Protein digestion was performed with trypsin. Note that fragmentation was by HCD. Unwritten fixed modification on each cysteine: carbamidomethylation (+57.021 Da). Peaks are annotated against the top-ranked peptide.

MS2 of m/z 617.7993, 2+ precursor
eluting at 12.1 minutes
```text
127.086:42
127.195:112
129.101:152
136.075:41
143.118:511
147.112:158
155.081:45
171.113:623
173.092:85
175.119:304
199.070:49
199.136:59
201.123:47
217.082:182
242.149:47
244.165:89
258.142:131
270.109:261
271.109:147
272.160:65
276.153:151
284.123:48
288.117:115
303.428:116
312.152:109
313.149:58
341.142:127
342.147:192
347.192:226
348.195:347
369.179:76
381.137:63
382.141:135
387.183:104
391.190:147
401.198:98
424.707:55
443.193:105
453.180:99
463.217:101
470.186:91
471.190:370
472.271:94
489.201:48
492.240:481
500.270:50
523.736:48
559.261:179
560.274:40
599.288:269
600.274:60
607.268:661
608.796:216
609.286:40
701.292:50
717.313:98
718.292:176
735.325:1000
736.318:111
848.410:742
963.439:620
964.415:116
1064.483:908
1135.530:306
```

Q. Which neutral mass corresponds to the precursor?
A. 1233.584 Da, i.e. (m/z − 1.00728) × 2.

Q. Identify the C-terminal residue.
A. Arginine, R.

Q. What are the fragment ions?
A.
  175.119 y1
  391.190 y3
  492.240 y4
  607.268 y5
  735.325 y6
  848.410 y7
  424.707 y7^2
  963.439 y8
  1064.483 y9
  1135.530 y10
  171.113 b2
  272.160 b3
  387.183 b4
  500.270 b5
  717.313 y6-H2O
  523.736 y9-H2O^2
  559.261 y10-H2O^2
  369.179 b4-H2O
  143.118 a2
  244.165 a3
  608.796 prec-H2O^2
  609.286 prec-NH3^2
  155.081 internal-AT-H2O
  173.092 internal-AT
  199.070 internal-TD-H2O
  217.082 internal-TD
  242.149 internal-LQ
  270.109 internal-ATD-H2O
  288.117 internal-ATD

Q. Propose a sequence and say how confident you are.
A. VATDLQDTSER
Chance of being right: 0.99